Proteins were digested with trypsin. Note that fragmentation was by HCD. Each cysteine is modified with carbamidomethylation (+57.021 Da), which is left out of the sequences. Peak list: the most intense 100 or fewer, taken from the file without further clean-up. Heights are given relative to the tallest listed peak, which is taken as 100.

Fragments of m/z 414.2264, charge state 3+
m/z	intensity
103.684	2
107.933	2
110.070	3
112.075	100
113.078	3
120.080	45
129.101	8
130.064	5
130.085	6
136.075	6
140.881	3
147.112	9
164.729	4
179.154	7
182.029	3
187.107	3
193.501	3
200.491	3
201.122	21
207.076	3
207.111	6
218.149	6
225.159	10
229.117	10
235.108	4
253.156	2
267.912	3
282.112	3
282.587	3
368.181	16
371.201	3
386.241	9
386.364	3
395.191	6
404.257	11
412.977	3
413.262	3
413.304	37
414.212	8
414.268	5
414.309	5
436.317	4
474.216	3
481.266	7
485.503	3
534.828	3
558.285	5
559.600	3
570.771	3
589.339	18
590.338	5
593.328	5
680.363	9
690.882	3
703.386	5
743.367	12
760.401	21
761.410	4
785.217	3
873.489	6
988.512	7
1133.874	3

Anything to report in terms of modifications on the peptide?
Yes, it has acetylation on the N-terminus.

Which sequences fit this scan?
(ac)-PIDLGNGQTRK (confidence 0.99)

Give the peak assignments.
147.11: y1, 404.26: y3, 589.34: y5, 703.39: y6, 760.40: y7, 873.49: y8, 988.51: y9, 253.16: b2, 368.18: b3, 481.27: b4, 129.10: y1-H2O, 130.09: y1-NH3, 743.37: y7-NH3, 112.08: a1, 225.16: a2, 201.12: internal ID-CO, 229.12: internal ID, 113.08: a1+i, 590.34: y5+i, 761.41: y7+i

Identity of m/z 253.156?
At m/z 253.156: b2, corresponding to the first 2 residues (PI), charge 1+.

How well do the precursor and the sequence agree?
The mass error is +0.2 ppm, as the calculated m/z is 414.2263.